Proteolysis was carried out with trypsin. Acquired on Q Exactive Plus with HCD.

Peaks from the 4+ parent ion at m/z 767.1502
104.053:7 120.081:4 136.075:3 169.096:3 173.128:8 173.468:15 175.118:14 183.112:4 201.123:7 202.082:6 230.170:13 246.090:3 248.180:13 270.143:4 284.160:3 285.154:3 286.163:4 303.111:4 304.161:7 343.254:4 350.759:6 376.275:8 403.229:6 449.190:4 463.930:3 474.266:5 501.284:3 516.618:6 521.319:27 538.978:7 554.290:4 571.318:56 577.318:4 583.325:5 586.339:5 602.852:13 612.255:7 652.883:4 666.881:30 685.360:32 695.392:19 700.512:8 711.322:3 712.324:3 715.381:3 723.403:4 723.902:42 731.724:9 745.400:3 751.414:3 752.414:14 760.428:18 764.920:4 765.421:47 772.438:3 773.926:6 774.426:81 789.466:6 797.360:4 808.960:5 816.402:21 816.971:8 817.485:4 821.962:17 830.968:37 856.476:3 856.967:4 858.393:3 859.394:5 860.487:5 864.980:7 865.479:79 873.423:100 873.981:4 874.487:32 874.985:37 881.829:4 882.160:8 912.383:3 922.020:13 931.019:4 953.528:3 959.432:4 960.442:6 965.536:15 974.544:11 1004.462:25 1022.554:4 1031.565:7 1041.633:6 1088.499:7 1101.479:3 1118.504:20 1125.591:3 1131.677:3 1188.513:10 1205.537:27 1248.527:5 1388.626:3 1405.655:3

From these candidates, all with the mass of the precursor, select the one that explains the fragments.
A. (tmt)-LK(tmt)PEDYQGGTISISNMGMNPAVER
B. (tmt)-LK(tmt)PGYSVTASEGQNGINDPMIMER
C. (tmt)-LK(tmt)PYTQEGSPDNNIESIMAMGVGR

(tmt)-LK(tmt)PEDYQGGTISISNMGMNPAVER, choice A. Counting the matched b and y ions gives 29 for A, 6 for B and 4 for C.

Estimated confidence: 99%
Ions assigned: 873.423 = y8, 774.426 = b10^2, 865.479 = b12-H2O^2, 571.318 = y5, 765.421 = b10-H2O^2, 723.902 = b9^2, 830.968 = b11^2, 874.985 = b12^2 M+1, 685.360 = y6, 874.487 = b12^2, 666.881 = b7^2, 1205.537 = y11, 521.319 = b5^2, 1004.462 = y9, 816.402 = y7, 1118.504 = y10, 695.392 = b8^2, 821.962 = b11-H2O^2, 965.536 = b14-H2O^2, 175.118 = y1, 602.852 = b6^2, 230.170 = tag ion, 922.020 = b13-H2O^2, 974.544 = b14^2, 1188.513 = y11-NH3, 173.128 = internal IS-CO, 700.512 = b2, 304.161 = y2, 104.053 = immonium M, 201.123 = internal IS, 1031.565 = b15^2, 202.082 = internal SN, 403.229 = y3, 1041.633 = b5, 350.759 = b2^2, 474.266 = y4, 1022.554 = b15-H2O^2, 286.163 = y5^2, 343.254 = b1, 931.019 = b13^2, 554.290 = y5-NH3, 183.112 = internal IS-H2O, 303.111 = internal NMG, 1405.655 = y13, 246.090 = internal NM, 136.075 = immonium Y, 169.096 = internal PA, 1388.626 = y13-NH3, 1101.479 = y10-NH3, 1125.591 = b17^2